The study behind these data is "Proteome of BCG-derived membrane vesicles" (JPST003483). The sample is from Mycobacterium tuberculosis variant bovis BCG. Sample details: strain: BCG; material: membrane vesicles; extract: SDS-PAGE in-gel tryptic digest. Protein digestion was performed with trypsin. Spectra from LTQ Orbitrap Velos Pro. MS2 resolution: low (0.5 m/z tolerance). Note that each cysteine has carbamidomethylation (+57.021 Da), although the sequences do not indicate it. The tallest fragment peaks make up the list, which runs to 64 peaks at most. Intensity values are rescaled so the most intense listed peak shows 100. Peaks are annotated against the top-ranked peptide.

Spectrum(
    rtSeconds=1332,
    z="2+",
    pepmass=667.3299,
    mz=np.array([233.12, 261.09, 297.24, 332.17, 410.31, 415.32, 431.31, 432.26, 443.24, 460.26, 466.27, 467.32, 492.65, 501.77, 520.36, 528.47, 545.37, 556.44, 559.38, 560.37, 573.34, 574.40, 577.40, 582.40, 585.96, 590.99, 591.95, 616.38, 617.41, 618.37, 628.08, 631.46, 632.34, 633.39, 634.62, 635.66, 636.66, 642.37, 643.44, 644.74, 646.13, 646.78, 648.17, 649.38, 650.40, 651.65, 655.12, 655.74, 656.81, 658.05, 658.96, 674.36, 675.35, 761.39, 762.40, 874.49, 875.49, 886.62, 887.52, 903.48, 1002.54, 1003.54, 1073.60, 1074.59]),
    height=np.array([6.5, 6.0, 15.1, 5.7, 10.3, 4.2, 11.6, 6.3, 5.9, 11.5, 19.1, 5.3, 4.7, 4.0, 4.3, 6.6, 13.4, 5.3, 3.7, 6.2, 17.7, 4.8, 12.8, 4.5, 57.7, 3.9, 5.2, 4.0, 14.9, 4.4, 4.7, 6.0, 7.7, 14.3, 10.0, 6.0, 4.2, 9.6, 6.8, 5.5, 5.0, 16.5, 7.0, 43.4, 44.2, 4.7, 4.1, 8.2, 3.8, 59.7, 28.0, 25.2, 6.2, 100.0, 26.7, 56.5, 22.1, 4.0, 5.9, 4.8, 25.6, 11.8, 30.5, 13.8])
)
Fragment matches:
431.31  y3 +QQR
560.37  y4 +E
617.41  y5 +G
674.36  y6 +G
761.39  y7 +S
874.49  y8 +L
1002.54  y9 +Q
501.77  y9^2
1073.60  y10 +A
585.96  y11^2 +P
261.09  b2 +YP
332.17  b3 +A
460.26  b4 +Q
573.34  b5 +L
903.48  b9
443.24  b4-17
556.44  b5-17
642.37  b6-18
233.12  a2
545.37  a5
632.34  a6
658.05  precursor-18^2
574.40  b5 iso1
618.37  y5 iso1
675.35  y6 iso1
762.40  y7 iso1
875.49  y8 iso1
1003.54  y9 iso1
1074.59  y10 iso1
Matches:
* YPAQLSGGEQQR	99%
PTMs: none; Elemental formula: C56H88N18O20; Explained intensity: 63%; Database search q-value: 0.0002; Protein's organism: Mycobacterium tuberculosis; Observed mass: 1332.645 Da